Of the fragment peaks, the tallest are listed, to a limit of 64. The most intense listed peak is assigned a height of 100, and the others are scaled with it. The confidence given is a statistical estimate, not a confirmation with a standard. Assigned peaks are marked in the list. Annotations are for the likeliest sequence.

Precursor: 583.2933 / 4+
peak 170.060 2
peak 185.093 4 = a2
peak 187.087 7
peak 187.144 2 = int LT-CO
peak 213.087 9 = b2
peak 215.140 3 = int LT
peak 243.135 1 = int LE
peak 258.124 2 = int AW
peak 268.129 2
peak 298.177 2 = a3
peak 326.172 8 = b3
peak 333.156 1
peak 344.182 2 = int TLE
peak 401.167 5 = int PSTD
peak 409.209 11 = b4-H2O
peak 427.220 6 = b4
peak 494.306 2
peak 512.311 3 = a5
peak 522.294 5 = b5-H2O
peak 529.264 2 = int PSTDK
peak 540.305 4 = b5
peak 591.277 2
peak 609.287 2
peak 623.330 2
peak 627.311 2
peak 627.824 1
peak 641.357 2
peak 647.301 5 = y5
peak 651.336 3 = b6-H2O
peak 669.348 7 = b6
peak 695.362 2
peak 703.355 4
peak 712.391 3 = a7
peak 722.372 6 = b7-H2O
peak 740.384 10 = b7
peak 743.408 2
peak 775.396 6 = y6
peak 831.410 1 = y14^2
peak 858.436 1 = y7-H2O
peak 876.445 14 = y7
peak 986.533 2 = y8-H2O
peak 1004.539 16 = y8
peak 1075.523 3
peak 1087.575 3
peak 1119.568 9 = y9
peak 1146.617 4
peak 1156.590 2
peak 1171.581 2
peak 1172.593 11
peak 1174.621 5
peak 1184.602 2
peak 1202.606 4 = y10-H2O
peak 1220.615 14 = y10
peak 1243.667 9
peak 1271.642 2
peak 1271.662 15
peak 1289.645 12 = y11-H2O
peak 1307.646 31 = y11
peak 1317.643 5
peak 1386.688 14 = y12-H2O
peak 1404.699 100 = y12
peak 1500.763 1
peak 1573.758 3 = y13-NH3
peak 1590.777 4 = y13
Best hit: PDLTLEAWPSTDKTKREEVD, 0.99
Modified residues: none
Theoretical neutral mass: 2329.1438 Da
Intensity explained: 77%
Cleavages seen: 14 of 19

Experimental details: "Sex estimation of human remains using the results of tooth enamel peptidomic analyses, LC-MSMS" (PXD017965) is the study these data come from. Biological source: Homo sapiens. The study tests whether LC-MS/MS peptidomics of tooth enamel can estimate the sex of human remains by detecting X- and Y-chromosome amelogenin peptides. Teeth from 23 individuals of different archaeological age, preservation state and tooth generation (deciduous and permanent) were acid-etched and analysed. Two teeth were etched three times in succession; the others were etched once. Recorded for this sample: material: tooth enamel (archaeological remains). Undigested sample; no protease applied. MS used: Q Exactive.